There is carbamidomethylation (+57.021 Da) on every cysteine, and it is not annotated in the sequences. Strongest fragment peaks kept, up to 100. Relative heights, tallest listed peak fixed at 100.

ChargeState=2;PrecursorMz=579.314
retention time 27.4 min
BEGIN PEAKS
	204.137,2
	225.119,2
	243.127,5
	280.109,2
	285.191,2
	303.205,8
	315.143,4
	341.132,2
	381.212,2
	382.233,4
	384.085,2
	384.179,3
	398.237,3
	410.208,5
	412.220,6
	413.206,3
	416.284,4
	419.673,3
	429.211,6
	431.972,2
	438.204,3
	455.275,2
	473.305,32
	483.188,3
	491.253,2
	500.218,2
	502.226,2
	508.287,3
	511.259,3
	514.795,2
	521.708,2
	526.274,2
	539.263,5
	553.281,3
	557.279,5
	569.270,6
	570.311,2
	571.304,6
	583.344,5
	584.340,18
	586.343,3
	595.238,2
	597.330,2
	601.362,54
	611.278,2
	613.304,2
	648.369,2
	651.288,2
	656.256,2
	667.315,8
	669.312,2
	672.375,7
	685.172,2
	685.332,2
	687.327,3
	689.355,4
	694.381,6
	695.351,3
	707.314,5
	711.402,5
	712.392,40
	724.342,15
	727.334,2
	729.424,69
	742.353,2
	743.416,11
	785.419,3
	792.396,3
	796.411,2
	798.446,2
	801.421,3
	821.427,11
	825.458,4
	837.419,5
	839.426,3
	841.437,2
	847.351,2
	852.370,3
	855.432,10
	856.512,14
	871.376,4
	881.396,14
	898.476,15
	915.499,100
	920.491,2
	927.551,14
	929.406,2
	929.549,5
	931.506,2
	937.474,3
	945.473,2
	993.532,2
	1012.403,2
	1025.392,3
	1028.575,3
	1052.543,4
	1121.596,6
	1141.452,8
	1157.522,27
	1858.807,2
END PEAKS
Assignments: 204.14: y2 | 303.21: y3 | 416.28: y4 | 473.31: y5 | 601.36: y6 | 729.42: y7 | 915.50: y8 | 1028.58: y9 | 514.80: y9(2+) | 429.21: b3 | 557.28: b4 | 685.33: b5 | 742.35: b6 | 855.43: b7 | 285.19: y3-18 | 584.34: y6-17 | 712.39: y7-17 | 898.48: y8-17 | 225.12: b2-18 | 539.26: b4-18 | 667.32: b5-18 | 724.34: b6-18 | 837.42: b7-18 | 937.47: b8-17 | 570.31: precursor-18(2+) | 315.14: internal WQ | 398.24: internal QGLV
Call: ELWQQGLVGK
Reliability: 99%
PTMs: none | Calculated mass: 1156.6241 Da | Explained intensity: 59% | Cleavages seen: 8 of 9 | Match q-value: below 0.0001 | Species: Periconia digitata | Measured neutral mass: 1156.613 Da

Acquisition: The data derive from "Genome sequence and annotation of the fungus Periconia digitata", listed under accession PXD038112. The sample originates from Periconia digitata. Conditions of this sample: strain: Y3 (CNCM I-4278); material: mycelium. Enzyme: trypsin. MS instrument: timsTOF Pro.